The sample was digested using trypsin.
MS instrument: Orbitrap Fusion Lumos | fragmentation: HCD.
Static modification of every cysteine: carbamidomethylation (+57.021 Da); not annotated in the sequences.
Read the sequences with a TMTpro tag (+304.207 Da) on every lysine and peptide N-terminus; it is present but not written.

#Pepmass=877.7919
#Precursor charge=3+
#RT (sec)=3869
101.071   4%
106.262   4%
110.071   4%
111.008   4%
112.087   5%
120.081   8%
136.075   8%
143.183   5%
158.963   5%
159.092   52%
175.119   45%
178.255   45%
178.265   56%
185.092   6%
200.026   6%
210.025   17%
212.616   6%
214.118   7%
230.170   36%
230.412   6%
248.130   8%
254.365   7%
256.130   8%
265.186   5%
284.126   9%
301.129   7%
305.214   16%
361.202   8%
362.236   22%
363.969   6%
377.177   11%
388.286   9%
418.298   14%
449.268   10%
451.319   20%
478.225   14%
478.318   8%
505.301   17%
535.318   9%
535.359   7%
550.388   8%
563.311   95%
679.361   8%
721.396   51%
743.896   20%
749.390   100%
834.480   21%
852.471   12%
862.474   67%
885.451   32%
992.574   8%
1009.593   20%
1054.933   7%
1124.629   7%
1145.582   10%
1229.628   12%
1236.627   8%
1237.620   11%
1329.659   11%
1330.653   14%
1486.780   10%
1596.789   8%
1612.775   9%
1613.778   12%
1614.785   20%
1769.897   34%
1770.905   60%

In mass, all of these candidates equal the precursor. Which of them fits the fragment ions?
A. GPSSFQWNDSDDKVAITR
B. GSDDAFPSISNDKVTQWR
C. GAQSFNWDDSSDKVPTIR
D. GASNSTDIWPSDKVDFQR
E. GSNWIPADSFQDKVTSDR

Answer: E
b and y ions matched to peaks: 2 for A, 4 for B, 2 for C, 3 for D and 16 for E.

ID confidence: 99%
Ions assigned:
| m/z | ion |
|---|---|
| 749.390 | b4 |
| 563.311 | b3 |
| 862.474 | b5 |
| 1770.905 | y13 isotope |
| 159.092 | W immonium |
| 721.396 | a4 |
| 175.119 | y1 |
| 1769.897 | y13 |
| 885.451 | y13 2+ |
| 362.236 | b1 |
| 834.480 | a5 |
| 743.896 | y10 2+ |
| 1009.593 | y6 |
| 505.301 | y6 2+ |
| 305.214 | intact tag |
| 478.225 | y4 |
| 377.177 | y3 |
| 449.268 | b2 |
| 1145.582 | b8 |
| 1486.780 | y10 |
| 284.126 | internal-PAD |
| 535.318 | a3 |
| 120.081 | F immonium |
| 992.574 | y6-NH3 |
| 301.129 | internal-NW |
| 1124.629 | y7 |
| 112.087 | R-NH3 immonium |
| 101.071 | Q immonium |